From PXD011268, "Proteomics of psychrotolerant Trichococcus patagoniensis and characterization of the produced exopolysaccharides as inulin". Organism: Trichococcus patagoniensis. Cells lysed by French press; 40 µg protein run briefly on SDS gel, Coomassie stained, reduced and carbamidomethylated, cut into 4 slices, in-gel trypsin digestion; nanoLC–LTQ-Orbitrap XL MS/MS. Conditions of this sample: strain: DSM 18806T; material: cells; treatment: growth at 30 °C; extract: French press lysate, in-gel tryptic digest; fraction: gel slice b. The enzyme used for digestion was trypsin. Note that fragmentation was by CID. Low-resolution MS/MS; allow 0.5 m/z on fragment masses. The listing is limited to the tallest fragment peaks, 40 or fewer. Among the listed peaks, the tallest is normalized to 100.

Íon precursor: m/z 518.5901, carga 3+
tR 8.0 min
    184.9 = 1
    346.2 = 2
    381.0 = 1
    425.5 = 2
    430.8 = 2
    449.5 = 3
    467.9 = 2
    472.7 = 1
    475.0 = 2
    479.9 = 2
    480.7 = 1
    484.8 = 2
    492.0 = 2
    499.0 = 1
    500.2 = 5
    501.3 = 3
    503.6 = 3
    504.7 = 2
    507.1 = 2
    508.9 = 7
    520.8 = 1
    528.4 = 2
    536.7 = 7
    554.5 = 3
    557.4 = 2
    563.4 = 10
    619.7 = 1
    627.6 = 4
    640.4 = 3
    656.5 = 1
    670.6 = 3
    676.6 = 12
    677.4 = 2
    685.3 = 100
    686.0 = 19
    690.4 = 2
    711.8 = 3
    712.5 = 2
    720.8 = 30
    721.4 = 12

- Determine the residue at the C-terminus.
  Lysine, i.e. K.

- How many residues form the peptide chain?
  Residue count: 13.

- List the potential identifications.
  LADEVQNKEDHQK
Est. probability: 0.99

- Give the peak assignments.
  528.4 (b5), 563.4 (y9++), 640.4 (b11++), 676.6 (y11-H2O++), 685.3 (y11++), 720.8 (y12++)

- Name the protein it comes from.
  Aspartokinase (C8U37_105124, A0A2T5IN30), residues 55 to 67.

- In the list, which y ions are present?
  y9, y11 and y12.

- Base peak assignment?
  m/z 685.3 represents y11++, namely the last 11 residues (DEVQNKEDHQK), charge 2+.